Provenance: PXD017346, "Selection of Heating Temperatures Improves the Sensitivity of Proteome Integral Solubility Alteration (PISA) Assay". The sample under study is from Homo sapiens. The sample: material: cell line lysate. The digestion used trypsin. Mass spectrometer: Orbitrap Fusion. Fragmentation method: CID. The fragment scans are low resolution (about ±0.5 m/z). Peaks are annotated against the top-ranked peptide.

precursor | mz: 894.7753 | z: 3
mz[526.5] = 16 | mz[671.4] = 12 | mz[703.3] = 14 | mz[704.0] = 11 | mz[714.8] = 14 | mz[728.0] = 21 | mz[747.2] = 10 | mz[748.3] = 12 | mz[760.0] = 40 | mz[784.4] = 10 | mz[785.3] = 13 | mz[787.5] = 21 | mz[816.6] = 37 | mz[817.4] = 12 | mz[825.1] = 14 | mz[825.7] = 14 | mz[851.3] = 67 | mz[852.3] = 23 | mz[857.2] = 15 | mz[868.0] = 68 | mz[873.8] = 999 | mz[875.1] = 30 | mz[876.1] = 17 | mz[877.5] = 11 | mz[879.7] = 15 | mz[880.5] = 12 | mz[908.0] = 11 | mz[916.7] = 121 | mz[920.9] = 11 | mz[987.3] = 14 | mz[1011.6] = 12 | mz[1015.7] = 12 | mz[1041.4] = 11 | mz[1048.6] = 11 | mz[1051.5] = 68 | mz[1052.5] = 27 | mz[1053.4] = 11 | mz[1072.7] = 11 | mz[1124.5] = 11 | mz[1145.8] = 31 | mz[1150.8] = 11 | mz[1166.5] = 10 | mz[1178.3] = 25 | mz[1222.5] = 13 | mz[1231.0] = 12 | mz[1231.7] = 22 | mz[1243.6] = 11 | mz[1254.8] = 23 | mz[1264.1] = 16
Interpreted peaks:
y8 1051.5
b5 873.8
b11++ 816.6
b18++ 1254.8
y8 M+1 1052.5
Candidate sequences: {"(tmt)-VFIM(ox)DNC(cam)EELIPEYLNFIR with a sodium ion in place of a proton (+21.982 Da) (unlocalised)": "40%", "another sequence or form": "60%"}
Neutral mass: 2681.304 Da